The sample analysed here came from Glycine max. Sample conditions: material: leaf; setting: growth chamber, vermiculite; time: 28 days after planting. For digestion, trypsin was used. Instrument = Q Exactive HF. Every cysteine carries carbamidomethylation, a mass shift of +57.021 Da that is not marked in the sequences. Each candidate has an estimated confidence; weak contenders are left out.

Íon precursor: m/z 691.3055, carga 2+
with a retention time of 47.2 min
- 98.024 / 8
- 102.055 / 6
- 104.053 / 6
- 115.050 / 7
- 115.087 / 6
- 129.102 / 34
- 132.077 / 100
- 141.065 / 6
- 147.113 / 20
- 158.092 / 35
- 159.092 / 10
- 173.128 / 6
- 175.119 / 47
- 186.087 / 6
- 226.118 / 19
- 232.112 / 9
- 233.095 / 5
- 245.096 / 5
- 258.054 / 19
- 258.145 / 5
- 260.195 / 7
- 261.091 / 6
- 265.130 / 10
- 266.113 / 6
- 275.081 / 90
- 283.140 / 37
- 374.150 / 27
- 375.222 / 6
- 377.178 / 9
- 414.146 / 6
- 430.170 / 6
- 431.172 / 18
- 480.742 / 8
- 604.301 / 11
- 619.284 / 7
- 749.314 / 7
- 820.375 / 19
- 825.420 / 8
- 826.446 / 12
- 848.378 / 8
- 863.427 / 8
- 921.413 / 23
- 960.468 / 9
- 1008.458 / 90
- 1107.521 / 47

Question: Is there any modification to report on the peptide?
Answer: Nope.

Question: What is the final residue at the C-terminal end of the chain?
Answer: It is arginine (R).

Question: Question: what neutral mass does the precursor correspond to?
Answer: The value is 1380.596 Da, the product of (m/z − 1.00728) and 2.

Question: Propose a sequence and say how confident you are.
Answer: NCVSTSENISDR
Match confidence: very strong

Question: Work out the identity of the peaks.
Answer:
mz,ion
102.055,imm(E)
158.092,y1-17
175.119,y1
258.054,b2-17
275.081,b2
374.150,b3
377.178,y3
604.301,y5
820.375,y7
921.413,y8
1008.458,y9
1107.521,y10

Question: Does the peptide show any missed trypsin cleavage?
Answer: No missed cleavages.

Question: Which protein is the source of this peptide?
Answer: Uncharacterized protein (C6T309), residues 109 to 120 (not unique: other genes encoding it, 4).